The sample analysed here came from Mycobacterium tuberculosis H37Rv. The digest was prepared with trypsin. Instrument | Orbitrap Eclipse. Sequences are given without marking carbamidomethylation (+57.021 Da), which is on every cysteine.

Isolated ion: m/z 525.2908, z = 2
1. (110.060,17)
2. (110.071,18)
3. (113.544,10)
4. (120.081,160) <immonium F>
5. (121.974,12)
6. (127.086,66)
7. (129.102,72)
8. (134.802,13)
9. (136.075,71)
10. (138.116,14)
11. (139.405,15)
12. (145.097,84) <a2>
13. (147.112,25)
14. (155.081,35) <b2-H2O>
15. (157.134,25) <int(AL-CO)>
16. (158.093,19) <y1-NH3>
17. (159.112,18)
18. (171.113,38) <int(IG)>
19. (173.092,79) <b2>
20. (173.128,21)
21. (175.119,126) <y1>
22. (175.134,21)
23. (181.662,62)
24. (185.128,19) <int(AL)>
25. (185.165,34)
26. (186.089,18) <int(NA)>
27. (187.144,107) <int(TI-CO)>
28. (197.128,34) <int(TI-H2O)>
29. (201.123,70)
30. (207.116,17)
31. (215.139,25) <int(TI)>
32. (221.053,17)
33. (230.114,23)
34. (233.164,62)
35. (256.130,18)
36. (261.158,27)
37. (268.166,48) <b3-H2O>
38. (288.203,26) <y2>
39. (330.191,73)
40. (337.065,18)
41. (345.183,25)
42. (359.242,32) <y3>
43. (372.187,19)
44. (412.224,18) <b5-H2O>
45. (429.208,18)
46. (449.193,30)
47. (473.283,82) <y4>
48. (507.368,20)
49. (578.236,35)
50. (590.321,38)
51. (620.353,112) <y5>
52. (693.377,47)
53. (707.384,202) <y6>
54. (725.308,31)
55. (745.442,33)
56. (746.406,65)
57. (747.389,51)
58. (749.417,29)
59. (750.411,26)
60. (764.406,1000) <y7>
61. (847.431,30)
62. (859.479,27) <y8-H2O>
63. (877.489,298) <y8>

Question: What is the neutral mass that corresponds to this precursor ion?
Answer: Subtract 1.00728 from the m/z and multiply the result by 2: 1048.567 Da.

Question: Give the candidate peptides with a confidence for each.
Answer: ATIGSFNALR [0.99]

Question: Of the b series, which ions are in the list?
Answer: b2.